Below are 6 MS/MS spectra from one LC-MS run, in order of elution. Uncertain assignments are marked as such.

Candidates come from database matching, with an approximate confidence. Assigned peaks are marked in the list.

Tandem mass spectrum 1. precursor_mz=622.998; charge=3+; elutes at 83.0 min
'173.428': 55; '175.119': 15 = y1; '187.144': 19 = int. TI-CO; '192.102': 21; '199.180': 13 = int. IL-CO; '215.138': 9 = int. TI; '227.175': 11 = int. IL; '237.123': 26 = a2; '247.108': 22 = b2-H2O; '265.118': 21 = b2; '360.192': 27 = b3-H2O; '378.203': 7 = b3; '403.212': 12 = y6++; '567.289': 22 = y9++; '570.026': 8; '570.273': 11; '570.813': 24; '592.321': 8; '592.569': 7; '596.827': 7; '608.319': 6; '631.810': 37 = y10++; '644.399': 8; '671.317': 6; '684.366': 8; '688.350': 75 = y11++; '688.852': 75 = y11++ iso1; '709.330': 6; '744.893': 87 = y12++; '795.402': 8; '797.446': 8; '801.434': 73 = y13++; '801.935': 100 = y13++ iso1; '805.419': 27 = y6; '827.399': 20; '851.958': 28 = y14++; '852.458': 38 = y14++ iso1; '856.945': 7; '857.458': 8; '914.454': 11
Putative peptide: YTILLEGRDPEEFKR picked at isotope +1
Estimated probability: 0.99
Theoretical neutral mass: 1864.9683 Da; Measured neutral mass: 1865.972 Da (M+1 peak)

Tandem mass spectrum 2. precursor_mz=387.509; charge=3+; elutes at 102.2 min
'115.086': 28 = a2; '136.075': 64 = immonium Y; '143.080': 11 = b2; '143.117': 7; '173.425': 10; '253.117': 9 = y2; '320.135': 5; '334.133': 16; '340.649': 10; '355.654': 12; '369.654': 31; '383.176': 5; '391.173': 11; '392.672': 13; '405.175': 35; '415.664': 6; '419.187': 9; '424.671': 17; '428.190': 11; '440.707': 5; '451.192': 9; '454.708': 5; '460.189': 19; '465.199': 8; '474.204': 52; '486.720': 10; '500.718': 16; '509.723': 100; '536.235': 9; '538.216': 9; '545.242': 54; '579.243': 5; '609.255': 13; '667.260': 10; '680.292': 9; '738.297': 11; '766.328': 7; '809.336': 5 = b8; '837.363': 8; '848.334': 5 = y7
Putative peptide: AAVASIEEVYA, carrying a calcium ion in place of two protons (+37.947 Da) at an undetermined site
Estimated probability: 0.40
Next best: anything else, probability 0.60
Measured neutral mass: 1159.505 Da

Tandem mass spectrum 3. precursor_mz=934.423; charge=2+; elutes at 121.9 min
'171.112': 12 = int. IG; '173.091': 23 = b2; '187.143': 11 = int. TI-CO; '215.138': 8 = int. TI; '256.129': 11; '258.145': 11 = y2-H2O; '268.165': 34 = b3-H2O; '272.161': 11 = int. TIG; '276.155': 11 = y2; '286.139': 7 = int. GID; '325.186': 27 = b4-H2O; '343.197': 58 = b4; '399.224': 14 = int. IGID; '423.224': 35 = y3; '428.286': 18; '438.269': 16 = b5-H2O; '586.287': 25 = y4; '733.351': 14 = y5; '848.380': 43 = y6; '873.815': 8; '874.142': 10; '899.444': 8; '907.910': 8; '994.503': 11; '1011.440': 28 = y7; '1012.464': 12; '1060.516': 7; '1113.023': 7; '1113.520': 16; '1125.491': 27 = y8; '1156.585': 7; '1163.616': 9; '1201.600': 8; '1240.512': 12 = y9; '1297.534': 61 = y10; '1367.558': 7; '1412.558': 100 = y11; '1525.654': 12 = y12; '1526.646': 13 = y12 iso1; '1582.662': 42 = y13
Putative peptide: ATIGIDGDNYS[+27.9949]FYFEK
Estimated probability: 0.90
Theoretical neutral mass: 1866.8312 Da; Measured neutral mass: 1866.831 Da

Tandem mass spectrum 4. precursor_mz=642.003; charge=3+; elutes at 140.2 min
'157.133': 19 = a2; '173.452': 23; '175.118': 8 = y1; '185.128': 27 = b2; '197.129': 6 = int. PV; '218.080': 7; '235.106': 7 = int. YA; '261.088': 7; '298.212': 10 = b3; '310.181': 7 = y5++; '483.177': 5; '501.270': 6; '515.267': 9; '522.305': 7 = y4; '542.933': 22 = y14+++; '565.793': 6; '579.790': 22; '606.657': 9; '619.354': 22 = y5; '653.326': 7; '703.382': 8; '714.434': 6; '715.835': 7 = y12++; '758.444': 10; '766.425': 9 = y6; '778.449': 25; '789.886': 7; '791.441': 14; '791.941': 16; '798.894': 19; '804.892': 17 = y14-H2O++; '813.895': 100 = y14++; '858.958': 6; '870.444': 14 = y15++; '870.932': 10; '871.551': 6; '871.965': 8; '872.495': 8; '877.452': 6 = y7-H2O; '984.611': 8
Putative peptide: ALIPVLPSAEEFPYAIR with a potassium ion in place of a proton (+37.956 Da); the site is not settled
Estimated probability: 0.40
Next best: anything else, probability 0.60
Measured neutral mass: 1922.987 Da

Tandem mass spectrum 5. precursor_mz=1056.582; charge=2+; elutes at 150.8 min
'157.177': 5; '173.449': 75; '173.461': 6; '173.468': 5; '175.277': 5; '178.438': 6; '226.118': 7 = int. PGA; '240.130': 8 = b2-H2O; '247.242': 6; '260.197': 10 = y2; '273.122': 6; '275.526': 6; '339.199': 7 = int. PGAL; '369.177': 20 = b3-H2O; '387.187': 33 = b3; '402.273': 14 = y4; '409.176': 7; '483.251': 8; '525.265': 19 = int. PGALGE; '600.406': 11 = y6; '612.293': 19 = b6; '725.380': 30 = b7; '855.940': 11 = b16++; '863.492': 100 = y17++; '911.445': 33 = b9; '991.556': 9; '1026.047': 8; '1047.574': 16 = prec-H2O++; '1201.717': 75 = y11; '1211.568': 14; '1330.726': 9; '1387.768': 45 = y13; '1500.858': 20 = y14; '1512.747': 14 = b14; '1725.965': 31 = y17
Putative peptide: [+27.9949]-TKEPGALGEPLYLDVVAALK
Estimated probability: 0.30
Next best: T[+27.9949]KEPGALGEPLYLDVVAALK, probability 0.05; anything else, probability 0.65
Measured neutral mass: 2111.149 Da

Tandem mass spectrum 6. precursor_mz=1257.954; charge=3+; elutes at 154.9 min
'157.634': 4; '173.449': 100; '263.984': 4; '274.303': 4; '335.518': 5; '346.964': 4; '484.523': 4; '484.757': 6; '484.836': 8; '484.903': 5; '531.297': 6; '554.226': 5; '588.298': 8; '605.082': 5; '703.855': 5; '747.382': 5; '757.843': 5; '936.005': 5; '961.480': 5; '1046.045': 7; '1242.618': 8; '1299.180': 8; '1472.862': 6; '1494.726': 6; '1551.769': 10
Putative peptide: none found
Measured neutral mass: 3770.840 Da

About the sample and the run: Sample conditions: material: cell lysate; treatment: vehicle (DMSO); time: 4 h. Digestion was done with trypsin. For these measurements the instrument was Orbitrap Fusion.